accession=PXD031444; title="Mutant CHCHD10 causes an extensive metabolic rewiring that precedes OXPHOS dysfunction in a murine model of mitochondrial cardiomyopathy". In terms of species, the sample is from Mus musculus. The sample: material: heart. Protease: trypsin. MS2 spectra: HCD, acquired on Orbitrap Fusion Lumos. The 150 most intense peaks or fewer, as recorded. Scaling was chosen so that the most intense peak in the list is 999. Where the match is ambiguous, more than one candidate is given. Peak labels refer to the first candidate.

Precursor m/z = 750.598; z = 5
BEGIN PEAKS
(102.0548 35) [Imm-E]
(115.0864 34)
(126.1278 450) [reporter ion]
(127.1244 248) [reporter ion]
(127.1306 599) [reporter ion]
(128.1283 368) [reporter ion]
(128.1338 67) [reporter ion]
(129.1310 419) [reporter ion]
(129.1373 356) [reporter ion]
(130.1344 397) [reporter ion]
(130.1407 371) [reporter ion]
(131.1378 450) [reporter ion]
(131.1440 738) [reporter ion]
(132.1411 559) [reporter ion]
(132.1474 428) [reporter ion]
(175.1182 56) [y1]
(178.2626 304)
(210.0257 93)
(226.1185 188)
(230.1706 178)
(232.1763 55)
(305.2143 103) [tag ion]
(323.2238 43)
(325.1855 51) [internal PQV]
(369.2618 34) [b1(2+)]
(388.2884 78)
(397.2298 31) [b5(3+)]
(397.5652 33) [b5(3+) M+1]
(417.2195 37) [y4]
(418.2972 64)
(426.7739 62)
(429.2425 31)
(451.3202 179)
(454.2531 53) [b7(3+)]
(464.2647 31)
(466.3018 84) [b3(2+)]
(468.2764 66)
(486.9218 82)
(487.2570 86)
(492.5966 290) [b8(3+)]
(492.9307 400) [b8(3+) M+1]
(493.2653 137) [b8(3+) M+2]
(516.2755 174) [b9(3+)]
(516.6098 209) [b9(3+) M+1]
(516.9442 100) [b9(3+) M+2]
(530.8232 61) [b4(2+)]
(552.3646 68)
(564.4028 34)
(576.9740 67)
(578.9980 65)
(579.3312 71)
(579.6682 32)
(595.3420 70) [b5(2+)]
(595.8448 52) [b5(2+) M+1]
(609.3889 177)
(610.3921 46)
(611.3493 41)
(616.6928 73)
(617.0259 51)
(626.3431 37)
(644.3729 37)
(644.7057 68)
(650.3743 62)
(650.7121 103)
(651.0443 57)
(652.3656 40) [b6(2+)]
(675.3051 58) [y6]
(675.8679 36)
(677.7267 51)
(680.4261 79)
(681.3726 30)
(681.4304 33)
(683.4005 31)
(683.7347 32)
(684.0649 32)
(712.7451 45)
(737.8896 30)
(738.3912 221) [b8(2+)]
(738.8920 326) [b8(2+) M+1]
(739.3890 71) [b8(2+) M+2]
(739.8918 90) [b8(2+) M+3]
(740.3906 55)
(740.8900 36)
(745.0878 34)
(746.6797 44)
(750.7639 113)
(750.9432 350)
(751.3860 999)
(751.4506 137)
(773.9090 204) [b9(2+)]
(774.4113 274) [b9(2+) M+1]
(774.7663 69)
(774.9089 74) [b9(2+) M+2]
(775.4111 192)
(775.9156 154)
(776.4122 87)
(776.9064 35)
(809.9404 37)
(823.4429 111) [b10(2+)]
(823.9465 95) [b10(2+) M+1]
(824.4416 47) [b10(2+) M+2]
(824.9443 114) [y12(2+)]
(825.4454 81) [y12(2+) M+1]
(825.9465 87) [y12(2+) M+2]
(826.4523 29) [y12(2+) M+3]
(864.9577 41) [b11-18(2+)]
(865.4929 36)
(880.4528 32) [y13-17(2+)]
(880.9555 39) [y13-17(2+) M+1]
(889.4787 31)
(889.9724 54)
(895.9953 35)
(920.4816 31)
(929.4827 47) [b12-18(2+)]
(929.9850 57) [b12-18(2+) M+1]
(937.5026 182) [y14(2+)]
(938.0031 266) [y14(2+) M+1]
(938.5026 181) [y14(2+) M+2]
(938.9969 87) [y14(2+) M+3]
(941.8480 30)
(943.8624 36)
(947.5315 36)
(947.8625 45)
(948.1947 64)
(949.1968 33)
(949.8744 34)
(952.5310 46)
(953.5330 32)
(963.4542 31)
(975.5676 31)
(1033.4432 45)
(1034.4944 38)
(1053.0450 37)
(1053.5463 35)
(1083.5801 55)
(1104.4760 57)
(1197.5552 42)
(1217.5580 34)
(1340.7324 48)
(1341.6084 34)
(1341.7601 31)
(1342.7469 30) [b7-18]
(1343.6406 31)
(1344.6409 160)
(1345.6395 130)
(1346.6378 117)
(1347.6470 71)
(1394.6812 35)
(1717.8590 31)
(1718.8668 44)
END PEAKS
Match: [TMTpro]-K[TMTpro]GHEENGDAVTEPQVAEEK[TMTpro]IEEANGR (99%)
Formula: C140[13C]21H261N39[15N]6O56 | Calculated mass: 3747.9485 Da | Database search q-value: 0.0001 | Source protein: ATP-binding cassette sub-family F member 2 (Abcf2, Q99LE6) | Precursor neutral mass: 3747.954 Da | Order taken from the database: G2-H3, T11-E12, P13-Q14, V15-I20, A23-G25